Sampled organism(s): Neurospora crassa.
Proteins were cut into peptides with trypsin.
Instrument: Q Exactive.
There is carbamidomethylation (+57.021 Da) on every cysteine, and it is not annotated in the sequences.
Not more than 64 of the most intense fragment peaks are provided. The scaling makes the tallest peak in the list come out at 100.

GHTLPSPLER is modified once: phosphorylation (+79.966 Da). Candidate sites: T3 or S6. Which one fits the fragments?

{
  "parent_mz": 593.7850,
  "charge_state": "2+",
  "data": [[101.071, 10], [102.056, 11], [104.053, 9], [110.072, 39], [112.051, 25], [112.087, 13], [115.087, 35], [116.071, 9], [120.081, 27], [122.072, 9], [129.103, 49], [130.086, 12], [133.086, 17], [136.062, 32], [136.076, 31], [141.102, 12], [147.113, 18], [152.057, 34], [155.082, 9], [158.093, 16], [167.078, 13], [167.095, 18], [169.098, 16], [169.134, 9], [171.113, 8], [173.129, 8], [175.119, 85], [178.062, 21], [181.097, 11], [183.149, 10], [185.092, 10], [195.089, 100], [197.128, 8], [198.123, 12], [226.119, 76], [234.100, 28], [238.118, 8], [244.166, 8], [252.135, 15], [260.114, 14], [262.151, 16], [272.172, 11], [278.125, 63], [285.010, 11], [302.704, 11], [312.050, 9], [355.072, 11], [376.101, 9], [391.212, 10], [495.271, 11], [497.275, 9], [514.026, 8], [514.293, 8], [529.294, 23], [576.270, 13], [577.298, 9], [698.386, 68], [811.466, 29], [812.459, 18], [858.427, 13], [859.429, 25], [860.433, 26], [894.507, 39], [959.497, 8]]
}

Ion(s) b3 at 376.101, y6 at 698.386 and y7 at 811.466: match for T3, no match for S6. The residue carrying it is T3: GHT(ph)LPSPLER.

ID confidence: 99%
Identified fragments:
y1 +R: 175.119
y4 +PLE: 514.293
y6 +PS: 698.386
y7 +L: 811.466
b2 +GH: 195.089
b3 +T(ph): 376.101
y1-NH3: 158.093
y4-NH3: 497.275
y8-H3PO4: 894.507
b3-H3PO4: 278.125
b4-H3PO4: 391.212
a2: 167.095
Imm-E: 102.056
Imm-H: 110.072
Imm-R-NH3: 112.087